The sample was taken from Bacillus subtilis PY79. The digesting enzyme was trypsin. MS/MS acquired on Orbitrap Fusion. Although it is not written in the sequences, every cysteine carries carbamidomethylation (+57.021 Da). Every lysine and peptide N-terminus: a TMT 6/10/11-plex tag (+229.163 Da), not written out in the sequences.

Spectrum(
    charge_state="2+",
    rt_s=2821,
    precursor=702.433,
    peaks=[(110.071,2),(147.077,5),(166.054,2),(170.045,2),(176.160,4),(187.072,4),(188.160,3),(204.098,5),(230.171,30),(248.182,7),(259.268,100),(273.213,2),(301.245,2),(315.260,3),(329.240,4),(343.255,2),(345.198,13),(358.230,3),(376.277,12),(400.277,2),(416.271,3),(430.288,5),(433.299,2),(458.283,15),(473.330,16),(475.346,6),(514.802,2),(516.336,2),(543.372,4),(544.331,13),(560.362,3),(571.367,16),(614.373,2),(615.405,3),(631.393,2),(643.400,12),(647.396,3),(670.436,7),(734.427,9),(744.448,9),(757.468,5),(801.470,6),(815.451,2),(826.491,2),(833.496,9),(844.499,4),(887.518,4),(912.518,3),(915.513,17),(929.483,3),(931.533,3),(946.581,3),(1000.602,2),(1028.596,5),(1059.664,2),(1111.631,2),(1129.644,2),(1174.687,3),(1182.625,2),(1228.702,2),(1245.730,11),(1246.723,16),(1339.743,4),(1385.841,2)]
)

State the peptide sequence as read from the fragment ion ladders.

For precursor m/z 702.433 and charge 2+: neutral mass 1402.851 Da.

y series, read from the C-terminus, beginning at water plus a proton (19.018):
y1 376.277: +357.259 = K(+229.16)
y2 473.330: +97.053 = P
y3 560.362: +87.032 = S
y4 647.396: +87.034 = S
y5 734.427: +87.031 = S
y6 833.496: +99.069 = V
y7 946.581: +113.085 = L/I
y8 1059.664: +113.083 = L/I
End of the y ladder to MH+: 344.19 = D with the terminal +229.16

b ladder from the N-terminus, baseline proton = 1.007:
b1 345.198: +344.191 = D with the terminal +229.16
b2 458.283: +113.085 = L/I
b3 571.367: +113.084 = L/I
b4 670.436: +99.069 = V
b5 757.468: +87.032 = S
b6 844.499: +87.031 = S
b7 931.533: +87.034 = S
Final b -> MH+ less water: 454.32 = maybe K(+229.16) + P; order not shown

The peptide assignment is DLIVSSSPK, for which the calculated mass is 1402.844 Da. These steps cannot tell L from I.

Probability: 90%
Explained peaks:
| m/z | ion |
|---|---|
| 376.277 | y1 |
| 473.330 | y2 |
| 560.362 | y3 |
| 647.396 | y4 |
| 734.427 | y5 |
| 833.496 | y6 |
| 946.581 | y7 |
| 1059.664 | y8 |
| 345.198 | b1 |
| 458.283 | b2 |
| 571.367 | b3 |
| 670.436 | b4 |
| 757.468 | b5 |
| 844.499 | b6 |
| 931.533 | b7 |
| 826.491 | b6-H2O |
| 430.288 | a2 |
| 543.372 | a3 |
| 230.171 | whole tag |
Probable co-eluting peptide: VSQVTGNLTAGQ (2+), giving y1 147.077, y2 204.098, b2 416.271, b3 544.331, b4 643.400, b5 744.448, b6 801.470, b7 915.513, b8 1028.596, b9 1129.644